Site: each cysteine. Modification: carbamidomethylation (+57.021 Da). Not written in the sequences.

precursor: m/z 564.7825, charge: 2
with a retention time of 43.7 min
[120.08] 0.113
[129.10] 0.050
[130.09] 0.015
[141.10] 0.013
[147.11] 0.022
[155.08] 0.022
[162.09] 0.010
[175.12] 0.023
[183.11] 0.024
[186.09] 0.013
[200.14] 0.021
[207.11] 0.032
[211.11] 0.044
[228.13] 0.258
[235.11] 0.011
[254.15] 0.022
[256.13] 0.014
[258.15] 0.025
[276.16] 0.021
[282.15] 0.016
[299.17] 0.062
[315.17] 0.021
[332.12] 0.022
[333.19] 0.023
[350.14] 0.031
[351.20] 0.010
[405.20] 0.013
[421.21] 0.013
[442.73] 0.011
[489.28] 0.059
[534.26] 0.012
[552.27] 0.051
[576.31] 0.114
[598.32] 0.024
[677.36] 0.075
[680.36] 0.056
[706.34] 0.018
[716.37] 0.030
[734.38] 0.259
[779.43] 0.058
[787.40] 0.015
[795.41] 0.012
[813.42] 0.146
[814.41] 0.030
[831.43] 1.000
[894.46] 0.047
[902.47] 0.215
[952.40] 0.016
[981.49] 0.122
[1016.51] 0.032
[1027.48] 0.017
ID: FSDVKFEEK 99%
Mods: none | Elemental formula: C52H77N11O17 | Mass error: +0.5 ppm | Intensity explained: 21% | Backbone bonds with an ion: 8 of 8 | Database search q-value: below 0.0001 | Precursor neutral mass: 1127.550 Da
Assigned peaks: y8 = 981.49, imm F = 120.08, y6 = 779.43, y5 = 680.36, y4 = 552.27, y1-H2O = 129.10, y7 = 894.46, a2 = 207.11, b3 = 350.14, y2-H2O = 258.15, b3-H2O = 332.12, y1 = 147.11, y2 = 276.16, y1-NH3 = 130.09, y3 = 405.20, y4-H2O = 534.26, b2 = 235.11
Probable co-eluting peptide: LNAPGTSGVTGR, charge 2, m/z 565.30; its peaks: y1 = 175.12, b2 = 228.13, b3 = 299.17, y3 = 333.19, y5 = 489.28, y6 = 576.31, y7 = 677.36, y8 = 734.38, y9 = 831.43, y10 = 902.47, y11 = 1016.51

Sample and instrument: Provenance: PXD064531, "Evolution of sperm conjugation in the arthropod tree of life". Conditions of this sample: organism: Cuerna striata; material: spermatostyles (pooled from several males); extract: SDS-PAGE gel slice, in-gel tryptic digest; fraction: gel slice 2. Enzyme: trypsin. The measurements were made on Orbitrap Fusion Lumos.